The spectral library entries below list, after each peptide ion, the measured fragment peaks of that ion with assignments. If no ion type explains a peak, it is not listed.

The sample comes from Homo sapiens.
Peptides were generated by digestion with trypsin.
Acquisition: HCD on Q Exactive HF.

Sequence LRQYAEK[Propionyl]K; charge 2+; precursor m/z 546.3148
84.045 4 imm. E-H2O
84.082 60 imm. K-NH3
86.097 29 imm. L/I
129.103 57 y1-H2O+
129.113 4 imm. R
130.087 20 y1-NH3+
147.113 51 y1+
253.167 6 b2-NH3+
270.195 6 b2+
313.226 7 y2-H2O+
331.235 100 y2+
398.250 5 b3+
460.276 3 y3+
533.325 4 a4+
537.316 8 prec-H2O++
537.804 6 prec-NH3++
561.317 7 b4+
604.361 5 a5+
632.351 14 b5+
733.402 13 a6+
761.396 58 b6+
805.418 4 y6-NH3+
822.446 6 y6+
917.529 10 a7+
945.518 26 b7+
Confidence: 0.90